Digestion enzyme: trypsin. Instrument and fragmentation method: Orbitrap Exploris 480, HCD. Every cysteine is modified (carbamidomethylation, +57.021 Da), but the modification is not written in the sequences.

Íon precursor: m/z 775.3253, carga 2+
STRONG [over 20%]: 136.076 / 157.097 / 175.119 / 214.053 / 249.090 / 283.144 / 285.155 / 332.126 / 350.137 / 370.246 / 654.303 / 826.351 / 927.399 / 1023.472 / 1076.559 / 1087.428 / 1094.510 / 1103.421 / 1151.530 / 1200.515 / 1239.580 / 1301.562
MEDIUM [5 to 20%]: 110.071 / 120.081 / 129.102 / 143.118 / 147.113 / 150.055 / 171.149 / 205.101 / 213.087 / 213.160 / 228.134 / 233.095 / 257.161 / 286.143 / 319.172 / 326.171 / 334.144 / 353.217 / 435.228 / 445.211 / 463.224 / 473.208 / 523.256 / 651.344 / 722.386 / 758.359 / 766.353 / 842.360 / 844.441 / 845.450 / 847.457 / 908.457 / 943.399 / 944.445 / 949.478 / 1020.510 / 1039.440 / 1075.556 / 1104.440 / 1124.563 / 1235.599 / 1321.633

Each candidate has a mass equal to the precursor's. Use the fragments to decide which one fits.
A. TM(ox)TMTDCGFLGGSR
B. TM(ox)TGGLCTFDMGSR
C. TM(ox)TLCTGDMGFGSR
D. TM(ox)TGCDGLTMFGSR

C
Ion types: b and y; matched: 6 for A, 6 for B, 11 for C and 6 for D.

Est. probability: 99%
Marked peaks:
mz,ion
120.081,immonium F
175.119,y1
249.090,b2
319.172,y3
332.126,b3-H2O
350.137,b3
435.228,a4
445.211,b4-H2O
463.224,b4
654.303,y6
826.351,y8
927.399,y9
1087.428,y10
1200.515,y11
1301.562,y12